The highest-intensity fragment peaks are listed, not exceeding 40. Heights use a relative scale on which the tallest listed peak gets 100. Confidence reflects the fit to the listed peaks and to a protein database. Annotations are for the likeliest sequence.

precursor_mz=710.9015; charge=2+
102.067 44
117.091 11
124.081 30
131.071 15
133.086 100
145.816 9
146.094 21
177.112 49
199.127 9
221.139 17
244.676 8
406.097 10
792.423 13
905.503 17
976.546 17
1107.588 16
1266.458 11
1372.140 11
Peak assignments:
792.42,y6
905.50,y7
976.55,y8
1107.59,y9
Likeliest peptide: VTLMAILEEVFR
Match probability: 90%
Modifications: none | Calculated mass: 1419.7796 Da | Mass error: +6.2 ppm | Explained intensity: 15% | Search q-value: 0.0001 | Species: Cellulophaga lytica | Neutral mass: 1419.788 Da

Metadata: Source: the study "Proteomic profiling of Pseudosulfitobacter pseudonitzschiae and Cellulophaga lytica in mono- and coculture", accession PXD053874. The study's record names Cellulophaga lytica and Pseudosulfitobacter pseudonitzschiae. Conditions of this sample: material: cells from agar colonies; medium: RMAR agar (1.2% agar). Digestion enzyme: trypsin. The spectra come from Orbitrap Exploris 480, and fragmentation was by HCD.